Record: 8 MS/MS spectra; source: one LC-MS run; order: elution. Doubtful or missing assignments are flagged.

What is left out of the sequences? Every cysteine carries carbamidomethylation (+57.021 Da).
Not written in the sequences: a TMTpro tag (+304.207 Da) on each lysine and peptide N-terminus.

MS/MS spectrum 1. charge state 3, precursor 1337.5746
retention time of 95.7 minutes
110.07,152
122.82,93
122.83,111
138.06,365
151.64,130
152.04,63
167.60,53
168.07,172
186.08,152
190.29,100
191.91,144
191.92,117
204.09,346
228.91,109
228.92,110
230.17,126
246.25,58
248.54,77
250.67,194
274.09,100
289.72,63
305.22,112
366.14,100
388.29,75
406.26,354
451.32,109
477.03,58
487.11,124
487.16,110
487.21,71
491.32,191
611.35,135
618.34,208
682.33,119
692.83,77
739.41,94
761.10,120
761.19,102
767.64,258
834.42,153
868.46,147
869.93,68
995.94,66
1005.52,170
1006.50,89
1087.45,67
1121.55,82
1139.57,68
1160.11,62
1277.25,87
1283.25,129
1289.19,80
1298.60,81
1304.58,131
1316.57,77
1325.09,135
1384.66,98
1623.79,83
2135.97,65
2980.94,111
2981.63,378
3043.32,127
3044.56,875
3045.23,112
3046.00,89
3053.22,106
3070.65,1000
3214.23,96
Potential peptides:
1) TPDTDFTGHSLFDS[+79.9663]DVEM[+15.9949]DDYTDHEQCK selected as M+1 - 0.90
Monoisotopic mass: 4008.6840 Da; Share of listed intensity explained: 24%
Peak labels:
- b1, 406.26
- b3, 618.34
- y5, 1005.52
- b5, 834.42
- Imm-H, 110.07
- y4, 868.46
- y2, 611.35
- parent-H3PO4+++, 1304.58
- b10++, 682.33
- tag ion, 305.22
- y1, 451.32
- y8, 1384.66
- y3, 739.41
- b12, 1623.79
- b8-H2O, 1121.55
- y8++, 692.83
- b13++, 869.93
- b8, 1139.57
- y15-H3PO4++, 1087.45

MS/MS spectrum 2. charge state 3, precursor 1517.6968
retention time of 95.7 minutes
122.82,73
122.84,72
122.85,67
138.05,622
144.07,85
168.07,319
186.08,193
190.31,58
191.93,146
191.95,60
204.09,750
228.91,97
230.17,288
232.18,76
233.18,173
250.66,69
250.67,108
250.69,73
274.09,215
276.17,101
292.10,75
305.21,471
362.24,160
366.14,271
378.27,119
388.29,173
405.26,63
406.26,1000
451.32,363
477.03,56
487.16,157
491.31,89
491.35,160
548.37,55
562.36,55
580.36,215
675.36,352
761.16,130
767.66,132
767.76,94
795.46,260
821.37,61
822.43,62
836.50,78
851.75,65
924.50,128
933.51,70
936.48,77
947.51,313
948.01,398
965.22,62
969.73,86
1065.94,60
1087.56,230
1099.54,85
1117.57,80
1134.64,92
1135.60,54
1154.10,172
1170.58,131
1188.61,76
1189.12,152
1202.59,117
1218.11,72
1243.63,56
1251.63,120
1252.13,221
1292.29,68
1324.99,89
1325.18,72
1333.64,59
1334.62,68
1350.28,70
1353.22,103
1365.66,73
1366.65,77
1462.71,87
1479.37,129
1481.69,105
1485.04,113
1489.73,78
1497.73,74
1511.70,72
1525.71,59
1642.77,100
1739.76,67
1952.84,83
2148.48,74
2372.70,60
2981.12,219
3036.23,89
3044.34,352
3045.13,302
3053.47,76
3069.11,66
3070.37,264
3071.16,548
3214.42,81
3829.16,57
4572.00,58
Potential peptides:
1) TPGDFNYAYQKPENAAGS[+79.9663]PDEEDYDYESQEK selected as M+1 - 0.99
Monoisotopic mass: 4549.0580 Da; Share of listed intensity explained: 37%
Peak labels:
- b1, 406.26
- tag ion, 305.21
- b11++ isotope, 948.01
- y1, 451.32
- b4, 675.36
- b11++, 947.51
- b22, 3070.37
- y4, 795.46
- y6, 1087.56
- b18-H3PO4++ isotope, 1252.13
- y2, 580.36
- b16++ isotope, 1189.12
- b8, 1170.58
- y5, 924.50
- b18-H3PO4++, 1251.63
- a1, 378.27
- y7, 1202.59
- b7, 1099.54
- b14++, 1117.57
- y8 isotope, 1366.65
- b6, 936.48
- b16++, 1188.61
- y8, 1365.66
- parent-NH3+++, 1511.70
- b5, 822.43
- b9, 1333.64
- y2-H2O, 562.36

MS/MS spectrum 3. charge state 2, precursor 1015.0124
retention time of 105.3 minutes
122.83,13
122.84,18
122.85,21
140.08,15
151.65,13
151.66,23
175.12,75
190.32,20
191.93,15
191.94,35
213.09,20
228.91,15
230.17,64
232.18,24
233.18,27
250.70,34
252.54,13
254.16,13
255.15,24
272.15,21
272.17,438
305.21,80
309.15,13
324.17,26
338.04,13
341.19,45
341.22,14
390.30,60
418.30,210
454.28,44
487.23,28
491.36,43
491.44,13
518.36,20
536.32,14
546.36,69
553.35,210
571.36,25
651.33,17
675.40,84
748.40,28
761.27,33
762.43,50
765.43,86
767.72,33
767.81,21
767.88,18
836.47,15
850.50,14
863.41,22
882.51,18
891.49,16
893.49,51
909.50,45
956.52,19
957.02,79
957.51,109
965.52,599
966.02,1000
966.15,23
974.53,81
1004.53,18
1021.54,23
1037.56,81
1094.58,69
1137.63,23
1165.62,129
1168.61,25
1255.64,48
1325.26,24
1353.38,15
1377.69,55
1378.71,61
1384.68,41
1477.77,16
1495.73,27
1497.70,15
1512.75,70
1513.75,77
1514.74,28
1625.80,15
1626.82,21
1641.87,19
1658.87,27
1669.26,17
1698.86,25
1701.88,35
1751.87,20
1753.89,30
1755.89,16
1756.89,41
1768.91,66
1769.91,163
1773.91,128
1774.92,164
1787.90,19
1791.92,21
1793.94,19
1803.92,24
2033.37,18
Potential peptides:
1) LQESFQGAPDVIS[+79.9663]PR selected as M+1 - 0.99
Monoisotopic mass: 2027.0050 Da; Share of listed intensity explained: 66%
Peak labels:
- parent-H3PO4++ isotope, 966.02
- parent-H3PO4++, 965.52
- y2, 272.17
- b1, 418.30
- y5-H3PO4, 553.35
- b8, 1165.62
- y7-H3PO4, 765.43
- b3, 675.40
- b6, 1037.56
- tag ion, 305.21
- y14-H3PO4 isotope, 1513.75
- y1, 175.12
- y14-H3PO4, 1512.75
- b7, 1094.58
- b2, 546.36
- a1, 390.30
- b10, 1377.69
- y9-H3PO4, 893.49
- b4, 762.43
- y12-H3PO4, 1255.64
- b5, 909.50
- y3-H3PO4, 341.19
- y4-H3PO4, 454.28
- y13-H3PO4, 1384.68
- y9-H2O++, 487.23
- b13-H3PO4, 1658.87
- y11-H3PO4, 1168.61
- y2-NH3, 255.15
- y10-H3PO4, 1021.54
- a8, 1137.63
- y7, 863.41
- int. PD, 213.09
- a2, 518.36
- y5, 651.33
- b5-H2O, 891.49
- y8-H3PO4, 836.47
- y2-H2O, 254.16

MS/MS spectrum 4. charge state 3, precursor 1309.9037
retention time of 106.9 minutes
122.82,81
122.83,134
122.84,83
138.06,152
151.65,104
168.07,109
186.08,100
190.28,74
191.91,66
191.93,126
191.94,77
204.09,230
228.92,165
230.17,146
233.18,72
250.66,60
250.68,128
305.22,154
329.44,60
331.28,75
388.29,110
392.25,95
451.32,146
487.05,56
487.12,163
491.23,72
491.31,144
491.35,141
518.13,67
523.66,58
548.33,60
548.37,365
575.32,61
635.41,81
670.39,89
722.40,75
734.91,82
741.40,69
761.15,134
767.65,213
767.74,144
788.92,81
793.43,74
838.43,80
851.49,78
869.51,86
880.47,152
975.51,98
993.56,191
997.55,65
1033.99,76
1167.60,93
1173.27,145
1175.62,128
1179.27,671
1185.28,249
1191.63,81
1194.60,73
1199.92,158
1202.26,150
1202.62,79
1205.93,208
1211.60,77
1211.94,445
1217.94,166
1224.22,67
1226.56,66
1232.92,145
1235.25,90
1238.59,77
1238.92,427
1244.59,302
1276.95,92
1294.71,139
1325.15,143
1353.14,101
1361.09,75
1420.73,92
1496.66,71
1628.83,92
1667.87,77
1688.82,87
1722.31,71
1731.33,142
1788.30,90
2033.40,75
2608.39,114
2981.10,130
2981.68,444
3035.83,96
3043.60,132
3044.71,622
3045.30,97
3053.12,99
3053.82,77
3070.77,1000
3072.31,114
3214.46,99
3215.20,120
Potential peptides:
1) SSGSVASLPQSDRS[+79.9663]SS[+79.9663]S[+79.9663]S[+79.9663]QESLNRPFSSK - 0.20
2) SSGSVASLPQSDRSS[+79.9663]S[+79.9663]S[+79.9663]S[+79.9663]QESLNRPFSSK - 0.15
3) SSGSVASLPQSDRS[+79.9663]S[+79.9663]S[+79.9663]S[+79.9663]SQESLNRPFSSK - 0.15
4) SSGSVASLPQSDRS[+79.9663]S[+79.9663]SS[+79.9663]S[+79.9663]QESLNRPFSSK - 0.15
5) something else - 0.35
The fragments leave the site open.
Peak labels under the best match:
- b8, 993.56
- tag ion, 305.22
- b7, 880.47
- y1, 451.32
- b1, 392.25
- b12, 1420.73
- y9++, 670.39
- y5, 869.51
- y10++, 734.91
- b13++, 788.92
- b5, 722.40

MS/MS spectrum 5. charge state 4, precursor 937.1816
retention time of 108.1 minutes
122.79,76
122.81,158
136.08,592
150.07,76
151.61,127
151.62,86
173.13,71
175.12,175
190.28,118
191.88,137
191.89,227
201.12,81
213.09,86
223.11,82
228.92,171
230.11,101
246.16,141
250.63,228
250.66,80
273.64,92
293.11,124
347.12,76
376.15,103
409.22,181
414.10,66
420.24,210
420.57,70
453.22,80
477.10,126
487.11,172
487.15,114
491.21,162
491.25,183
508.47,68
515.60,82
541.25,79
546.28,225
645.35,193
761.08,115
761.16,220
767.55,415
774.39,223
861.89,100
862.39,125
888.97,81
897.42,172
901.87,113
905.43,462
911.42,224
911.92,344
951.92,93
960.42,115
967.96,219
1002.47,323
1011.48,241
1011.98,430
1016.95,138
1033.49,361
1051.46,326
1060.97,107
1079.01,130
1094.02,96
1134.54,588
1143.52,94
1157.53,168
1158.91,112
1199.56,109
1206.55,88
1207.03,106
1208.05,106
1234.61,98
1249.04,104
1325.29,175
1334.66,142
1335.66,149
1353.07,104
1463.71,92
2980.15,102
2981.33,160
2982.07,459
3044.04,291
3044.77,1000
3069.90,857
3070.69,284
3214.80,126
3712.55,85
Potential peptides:
1) DWGS[+79.9663]SSGSQGREDSVLSYETVTQMEVHYAR - 0.60
2) DWGSS[+79.9663]SGSQGREDSVLSYETVTQMEVHYAR - 0.20
3) DWGSSS[+79.9663]GSQGREDSVLSYETVTQMEVHYAR - 0.10
The fragments leave the site open.
Peak labels under the best match:
- Imm-Y, 136.08
- y9, 1134.54
- y7, 905.43
- b17-H3PO4++ isotope, 1011.98
- y8, 1033.49
- b15-H3PO4++ isotope, 911.92
- b17-H2O++, 1051.46
- b17-H3PO4++, 1011.48
- y4, 546.28
- b15-H3PO4++, 911.42
- y6, 774.39
- b16-H3PO4++, 967.96
- b1, 420.24
- y5, 645.35
- y3, 409.22
- y1, 175.12
- b19-H3PO4++, 1157.53
- y11 isotope, 1335.66
- y11, 1334.66
- y2, 246.16
- b16++, 1016.95
- b14-H3PO4++ isotope, 862.39
- b15++, 960.42
- b14-H2O++, 901.87
- b20-H3PO4++, 1208.05
- b14-H3PO4++, 861.89
- y12, 1463.71
- y4++, 273.64
- y7++, 453.22

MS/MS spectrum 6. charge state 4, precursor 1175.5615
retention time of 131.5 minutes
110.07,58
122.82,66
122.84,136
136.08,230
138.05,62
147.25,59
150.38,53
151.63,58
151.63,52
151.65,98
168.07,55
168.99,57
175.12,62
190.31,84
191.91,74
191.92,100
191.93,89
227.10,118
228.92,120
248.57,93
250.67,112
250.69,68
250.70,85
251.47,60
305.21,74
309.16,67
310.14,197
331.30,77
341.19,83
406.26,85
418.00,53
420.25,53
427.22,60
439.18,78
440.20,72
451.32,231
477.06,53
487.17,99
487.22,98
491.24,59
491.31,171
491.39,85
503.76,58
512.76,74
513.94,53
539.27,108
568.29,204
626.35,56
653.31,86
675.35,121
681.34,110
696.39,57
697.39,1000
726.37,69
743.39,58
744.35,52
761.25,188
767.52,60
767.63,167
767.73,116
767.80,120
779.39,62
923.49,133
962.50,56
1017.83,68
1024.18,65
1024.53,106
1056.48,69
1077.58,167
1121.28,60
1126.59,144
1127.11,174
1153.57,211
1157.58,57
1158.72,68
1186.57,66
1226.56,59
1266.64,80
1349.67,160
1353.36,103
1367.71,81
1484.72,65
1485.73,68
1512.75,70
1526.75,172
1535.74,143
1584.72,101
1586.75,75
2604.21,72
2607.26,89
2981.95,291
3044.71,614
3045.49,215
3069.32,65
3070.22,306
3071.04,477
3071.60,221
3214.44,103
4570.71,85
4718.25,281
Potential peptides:
1) TYGAPETELTYPPNMVAAPLAEEEHVS[+79.9663]SATSITECDK selected as M+2 - 0.20
2) TYGAPETELTYPPNMVAAPLAEEEHVSS[+79.9663]ATSITECDK selected as M+2 - 0.20
3) TYGAPETELTYPPNMVAAPLAEEEHVSSATS[+79.9663]ITECDK selected as M+2 - 0.15
4) TYGAPETELTYPPNMVAAPLAEEEHVSSAT[+79.9663]SITECDK selected as M+2 - 0.10
5) something else - 0.35
The fragments leave the site open.
Peak labels under the best match:
- b4, 697.39
- y1, 451.32
- Imm-Y, 136.08
- b8, 1153.57
- b10-H2O, 1349.67
- b6, 923.49
- int. PPNMV, 539.27
- b7, 1024.53
- b1, 406.26
- b10, 1367.71
- b9, 1266.64
- tag ion, 305.21
- int. PPNM, 440.20
- b11-H2O, 1512.75
- y3, 726.37
- y26+++, 1056.48
- y11-H3PO4 isotope, 1485.73
- int. PPN, 309.16
- y11-H3PO4, 1484.72
- Imm-H, 110.07
- b3, 626.35

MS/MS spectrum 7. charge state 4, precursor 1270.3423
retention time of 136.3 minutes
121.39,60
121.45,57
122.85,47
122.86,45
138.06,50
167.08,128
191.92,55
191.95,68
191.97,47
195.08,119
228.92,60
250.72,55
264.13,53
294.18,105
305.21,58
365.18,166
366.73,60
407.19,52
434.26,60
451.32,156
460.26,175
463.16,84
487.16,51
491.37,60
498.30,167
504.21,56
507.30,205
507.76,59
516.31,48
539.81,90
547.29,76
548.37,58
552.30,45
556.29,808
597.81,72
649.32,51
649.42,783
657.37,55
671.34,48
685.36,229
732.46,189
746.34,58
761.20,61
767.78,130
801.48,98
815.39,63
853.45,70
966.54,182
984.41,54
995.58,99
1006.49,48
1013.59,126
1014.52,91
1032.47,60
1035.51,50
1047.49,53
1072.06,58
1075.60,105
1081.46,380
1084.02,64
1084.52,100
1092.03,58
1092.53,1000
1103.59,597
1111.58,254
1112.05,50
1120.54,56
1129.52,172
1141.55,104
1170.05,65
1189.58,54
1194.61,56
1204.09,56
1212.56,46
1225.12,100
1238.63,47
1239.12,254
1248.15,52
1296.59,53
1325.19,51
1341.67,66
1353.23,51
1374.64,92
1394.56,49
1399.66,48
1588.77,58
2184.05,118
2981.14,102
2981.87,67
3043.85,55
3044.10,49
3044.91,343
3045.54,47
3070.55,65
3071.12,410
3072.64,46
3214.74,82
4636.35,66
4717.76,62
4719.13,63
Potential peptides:
1) EGGHPALHPPPELCSQGDPPVPS[+79.9663]PPPDLESYFT[+79.9663]PPST[+79.9663]PTK - 0.75
2) EGGHPALHPPPELCSQGDPPVPSPPPDLES[+79.9663]YFT[+79.9663]PPST[+79.9663]PTK - 0.10
3) something else - 0.15
The fragments leave the site open.
Peak labels under the best match:
- b18++, 1092.53
- y7++, 556.29
- y3, 649.42
- b8, 1103.59
- y7, 1111.58
- b21++, 1239.12
- b4, 685.36
- y7-H3PO4++, 507.30
- y4-H3PO4, 732.46
- b7, 966.54
- y1, 451.32
- y7-H3PO4, 1013.59
- b18, 2184.05
- a8, 1075.60
- int. PPV, 294.18
- y6, 1014.52
- int. T[+79.9663]PPS, 463.16
- y7-H2O++, 547.29
- y8-H3PO4++, 597.81
- b6, 853.45
- y9-H3PO4, 1341.67
- b18-NH3++, 1084.02
- y4-H3PO4++, 366.73
- b1, 434.26
- y6++, 507.76
- tag ion, 305.21
- y17-H3PO4++, 1120.54
- y8-H3PO4, 1194.61
- a4, 657.37
- b20++, 1189.58
- int. PPPD, 407.19
- int. PPPDLE, 649.32
- b16+++, 671.34
- b8++, 552.30

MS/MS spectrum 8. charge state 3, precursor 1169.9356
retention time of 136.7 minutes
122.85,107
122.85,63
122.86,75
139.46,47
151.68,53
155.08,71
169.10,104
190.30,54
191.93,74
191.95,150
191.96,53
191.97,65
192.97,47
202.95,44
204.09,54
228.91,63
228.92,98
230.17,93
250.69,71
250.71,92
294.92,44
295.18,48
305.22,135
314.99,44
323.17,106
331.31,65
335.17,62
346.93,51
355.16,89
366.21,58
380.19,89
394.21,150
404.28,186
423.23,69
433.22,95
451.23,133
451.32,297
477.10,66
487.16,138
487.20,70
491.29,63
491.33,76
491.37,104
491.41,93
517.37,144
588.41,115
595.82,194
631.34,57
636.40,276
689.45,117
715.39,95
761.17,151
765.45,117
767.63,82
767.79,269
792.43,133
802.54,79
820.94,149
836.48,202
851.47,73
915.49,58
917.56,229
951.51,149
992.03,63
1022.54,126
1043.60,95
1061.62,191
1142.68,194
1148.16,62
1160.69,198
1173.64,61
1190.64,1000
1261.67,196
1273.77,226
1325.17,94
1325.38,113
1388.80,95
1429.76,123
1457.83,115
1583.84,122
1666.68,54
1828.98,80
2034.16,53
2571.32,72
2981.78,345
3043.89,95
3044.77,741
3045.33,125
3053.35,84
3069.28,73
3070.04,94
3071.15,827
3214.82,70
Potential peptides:
1) VLATLNGSVLDS[+79.9663]PSEGPGPAAPAADAEGQK - 0.70
2) VLATLNGSVLDSPS[+79.9663]EGPGPAAPAADAEGQK - 0.25
The fragments leave the site open.
Peak labels under the best match:
- y9, 1190.64
- y1, 451.32
- y3, 636.40
- y5, 836.48
- y10, 1261.67
- y9++, 595.82
- b9-NH3, 1142.68
- b1, 404.28
- int. PGPAA, 394.21
- y15++, 820.94
- y6, 951.51
- b2, 517.37
- tag ion, 305.22
- y14++, 792.43
- y7, 1022.54
- y12, 1429.76
- y14, 1583.84
- b4, 689.45
- y4, 765.45
- b3, 588.41
- int. PGPA, 323.17
- b8-NH3, 1043.60
- y12++, 715.39
- int. PAAD, 355.16
- b5, 802.54
- y10++, 631.34

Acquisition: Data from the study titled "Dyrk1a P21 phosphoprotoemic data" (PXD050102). The sample analysed here came from Mus musculus. The study characterises knock-in mice carrying a human autism-linked Dyrk1a frameshift mutation (I48K) and tests whether early chronic lithium treatment rescues their phenotypes. Whole-brain phospho-proteomes were compared between wild-type and mutant mice, vehicle- or lithium-treated, at postnatal day 21. Only two fraction runs are deposited, so each run likely holds several conditions. Recorded for this sample: material: whole brain; time: postnatal day 21; extract: phosphopeptide immunoaffinity enrichment. Protease used: trypsin. For these measurements the instrument was Orbitrap Fusion and fragmentation was done by HCD.